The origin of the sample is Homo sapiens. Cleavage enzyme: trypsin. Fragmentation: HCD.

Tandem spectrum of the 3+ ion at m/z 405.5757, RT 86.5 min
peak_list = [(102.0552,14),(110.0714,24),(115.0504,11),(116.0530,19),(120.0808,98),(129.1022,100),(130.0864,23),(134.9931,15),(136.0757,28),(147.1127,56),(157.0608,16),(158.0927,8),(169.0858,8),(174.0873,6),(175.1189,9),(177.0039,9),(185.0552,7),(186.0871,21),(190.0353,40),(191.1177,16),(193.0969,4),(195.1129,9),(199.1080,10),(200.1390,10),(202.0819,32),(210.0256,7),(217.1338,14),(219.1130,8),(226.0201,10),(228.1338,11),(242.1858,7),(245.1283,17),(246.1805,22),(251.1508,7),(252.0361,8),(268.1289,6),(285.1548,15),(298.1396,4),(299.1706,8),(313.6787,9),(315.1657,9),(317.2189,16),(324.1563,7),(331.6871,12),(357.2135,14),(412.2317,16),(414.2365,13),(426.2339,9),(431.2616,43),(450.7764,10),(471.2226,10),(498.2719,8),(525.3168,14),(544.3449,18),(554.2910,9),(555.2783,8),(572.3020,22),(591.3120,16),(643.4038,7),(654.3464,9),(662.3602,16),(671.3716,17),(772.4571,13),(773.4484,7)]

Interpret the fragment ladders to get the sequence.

The neutral mass calculated from the precursor m/z 405.5757 and charge 3+ is 1213.705 Da.

y ladder, starting at 19.018 for water plus a proton, read from the C-terminus:
y1 147.1127: +128.0949 = K
y2 246.1805: +99.0678 = V
y3 317.2189: +71.0384 = A
y4 431.2616: +114.0427 = N
y5 544.3449: +113.0833 = L/I
y7 772.4571: +228.1122 = possibly D + L/I, or E + V, or M + P
Step from the final y ion to the whole peptide (MH+): 442.26 = a gap of unknown composition

The b ions, taken from the N-terminus, build up from a proton (1.007):
b2 202.0819: +201.0746 = possibly N + S
b3 315.1657: +113.0838 = L/I
b5 572.3020: +257.1363 = possibly A + W, or E + K, or R + T
b6 671.3716: +99.0696 = V

b 315.1657 plus y 772.4571 differs from the neutral mass plus two protons by 128.10 = K
b 572.3020 plus y 772.4571 differs from the neutral mass plus two protons by 129.04 = E

From these steps alone: <gap 201.0746>LKEVLNAVK. Each L may be isoleucine.

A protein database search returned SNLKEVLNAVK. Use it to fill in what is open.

Gap 201.0746 -> SN (201.075)
Whole peptide: calculated 1213.703 Da, measured 1213.705.

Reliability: 99%
Marked peaks: [(102.0552, "immonium E"), (129.1022, "y1-H2O"), (130.0864, "y1-NH3"), (147.1127, "y1"), (174.0873, "a2"), (185.0552, "b2-NH3"), (202.0819, "b2"), (246.1805, "y2"), (285.1548, "int(NAV)"), (298.1396, "b3-NH3"), (299.1706, "int(LNA)"), (315.1657, "b3"), (317.2189, "y3"), (357.2135, "int(KEV)"), (414.2365, "y4-NH3"), (426.2339, "b4-NH3"), (431.2616, "y4"), (450.7764, "y8++"), (544.3449, "y5"), (554.2910, "b5-H2O"), (555.2783, "b5-NH3"), (572.3020, "b5"), (654.3464, "b6-NH3"), (671.3716, "b6"), (772.4571, "y7")]